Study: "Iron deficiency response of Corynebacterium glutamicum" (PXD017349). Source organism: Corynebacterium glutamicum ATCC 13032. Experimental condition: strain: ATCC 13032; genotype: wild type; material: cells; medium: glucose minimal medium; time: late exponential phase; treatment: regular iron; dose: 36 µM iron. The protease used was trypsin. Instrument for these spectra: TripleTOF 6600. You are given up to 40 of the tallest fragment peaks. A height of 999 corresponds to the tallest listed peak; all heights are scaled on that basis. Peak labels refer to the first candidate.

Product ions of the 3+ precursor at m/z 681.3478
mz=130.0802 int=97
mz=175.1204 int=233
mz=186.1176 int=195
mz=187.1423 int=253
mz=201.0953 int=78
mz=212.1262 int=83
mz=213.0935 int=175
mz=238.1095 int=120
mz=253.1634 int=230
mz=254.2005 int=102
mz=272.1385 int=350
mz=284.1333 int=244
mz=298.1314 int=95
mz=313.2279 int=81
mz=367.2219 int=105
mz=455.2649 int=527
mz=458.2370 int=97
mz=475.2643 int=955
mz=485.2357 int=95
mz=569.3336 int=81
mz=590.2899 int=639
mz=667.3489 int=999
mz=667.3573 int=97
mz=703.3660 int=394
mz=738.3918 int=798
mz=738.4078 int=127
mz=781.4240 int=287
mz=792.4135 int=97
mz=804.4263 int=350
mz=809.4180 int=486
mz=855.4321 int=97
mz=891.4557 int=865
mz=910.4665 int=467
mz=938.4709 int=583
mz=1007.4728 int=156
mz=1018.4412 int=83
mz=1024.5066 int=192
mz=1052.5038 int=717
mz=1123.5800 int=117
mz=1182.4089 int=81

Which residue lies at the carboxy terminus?
R = arginine.

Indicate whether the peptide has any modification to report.
No, none.

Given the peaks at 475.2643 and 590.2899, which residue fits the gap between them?
A gap of 115.0256 fits aspartate (D), residue mass 115.0269.

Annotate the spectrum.
175.1204 = y1 | 253.1634 = b2-NH3 | 272.1385 = y2-NH3 | 455.2649 = b4 | 458.2370 = y4-NH3 | 475.2643 = y4 | 590.2899 = y5 | 667.3489 = b6 | 703.3660 = y6 | 738.3918 = b7 | 792.4135 = b8-NH3 | 804.4263 = y7 | 809.4180 = b8 | 891.4557 = y8 | 938.4709 = b9 | 1052.5038 = b10

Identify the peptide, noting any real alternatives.
LRANPDAAENVSTIDSVNR (prob. 99%)

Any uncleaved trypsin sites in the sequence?
The count is 1, after R2.

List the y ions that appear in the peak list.
y1, y4, y5, y6, y7 and y8.

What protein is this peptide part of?
Copper transporter (Cgl1416, Q8NQL8), residues 259 to 277.

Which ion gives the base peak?
Ion b6 is the peak at m/z 667.3489: the first 6 residues (LRANPD), charge 1+.